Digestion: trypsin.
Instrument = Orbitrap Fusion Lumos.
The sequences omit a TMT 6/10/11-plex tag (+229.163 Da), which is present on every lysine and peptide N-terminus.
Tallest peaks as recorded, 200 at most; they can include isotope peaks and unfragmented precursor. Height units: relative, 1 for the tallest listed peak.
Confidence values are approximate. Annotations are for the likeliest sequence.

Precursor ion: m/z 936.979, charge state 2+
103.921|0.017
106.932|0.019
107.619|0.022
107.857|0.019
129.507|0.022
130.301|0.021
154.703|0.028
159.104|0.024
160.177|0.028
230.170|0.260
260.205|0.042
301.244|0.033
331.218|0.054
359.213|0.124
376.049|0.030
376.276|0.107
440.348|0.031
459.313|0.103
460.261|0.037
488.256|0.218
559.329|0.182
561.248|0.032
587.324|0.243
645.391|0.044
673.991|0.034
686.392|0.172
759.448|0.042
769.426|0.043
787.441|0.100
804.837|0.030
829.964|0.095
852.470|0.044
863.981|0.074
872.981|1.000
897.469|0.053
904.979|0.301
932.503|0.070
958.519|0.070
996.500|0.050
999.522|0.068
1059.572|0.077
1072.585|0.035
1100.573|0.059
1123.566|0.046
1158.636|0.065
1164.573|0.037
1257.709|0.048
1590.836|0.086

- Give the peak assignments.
  intact tag: 230.170
a1: 331.218
b1: 359.213
y1: 376.276
y2-CH4SO: 459.313
a2: 460.261
b2: 488.256
a3: 559.329
b3: 587.324
y3-CH4SO: 645.391
b4: 686.392
a5: 759.448
b5-H2O: 769.426
b5: 787.441
parent-CH4SO++: 904.979
b7-CH4SO: 999.522
b8-CH4SO: 1100.573
y7-CH4SO: 1123.566
b8: 1164.573

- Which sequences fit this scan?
  EEVVTM[+15.9949]ETWM[+15.9949]K 0.99

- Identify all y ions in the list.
  y1.

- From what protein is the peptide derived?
  Glutathione S-transferase (A0A8C0NVB3), residues 52 to 62; number of other genes with the same peptide: 9.

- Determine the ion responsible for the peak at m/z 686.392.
  m/z 686.392 represents b4, namely the first 4 residues (EEVV), charge 1+.

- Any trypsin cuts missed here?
  No missed sites.